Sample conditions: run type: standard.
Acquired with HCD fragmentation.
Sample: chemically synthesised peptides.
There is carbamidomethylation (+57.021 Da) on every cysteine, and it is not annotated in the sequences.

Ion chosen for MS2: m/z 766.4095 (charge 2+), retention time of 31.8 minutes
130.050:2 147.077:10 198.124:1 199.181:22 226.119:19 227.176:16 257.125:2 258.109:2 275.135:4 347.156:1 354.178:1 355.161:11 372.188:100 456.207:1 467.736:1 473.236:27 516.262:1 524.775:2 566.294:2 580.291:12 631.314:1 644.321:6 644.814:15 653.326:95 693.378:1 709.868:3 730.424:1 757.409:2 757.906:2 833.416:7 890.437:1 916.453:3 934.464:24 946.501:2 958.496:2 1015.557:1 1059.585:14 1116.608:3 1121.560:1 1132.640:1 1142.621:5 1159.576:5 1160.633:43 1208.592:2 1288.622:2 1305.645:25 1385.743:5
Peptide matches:
  ILPSYRDTITPQQ	high, 99%
Mods: none
Chemical formula: C68H110N18O22
Calculated monoisotopic mass: 1530.8042 Da
Intensity explained: 87%
Observed mass: 1530.804 Da
Order not fixed by the main ion series: D7-T8
Fragment ions:
130.050	y1-NH3
147.077	y1
198.124	internal PQ-CO
199.181	a2
226.119	internal PQ
227.176	b2
257.125	y2-H2O
258.109	y2-NH3
275.135	y2
354.178	y3-H2O
355.161	y3-NH3
372.188	y3
456.207	y4-NH3
473.236	y4
644.321	y11-H2O++
644.814	y11-NH3++
653.326	y11++
693.378	b12++
709.868	y12++
730.424	b6
757.409	parent-H2O++
757.906	parent-H2O++ 13C
946.501	b8
958.496	y8
1059.585	b9
1121.560	y9
1132.640	a10
1142.621	b10-H2O
1160.633	b10
1208.592	y10
1288.622	y11-NH3
1305.645	y11
1385.743	b12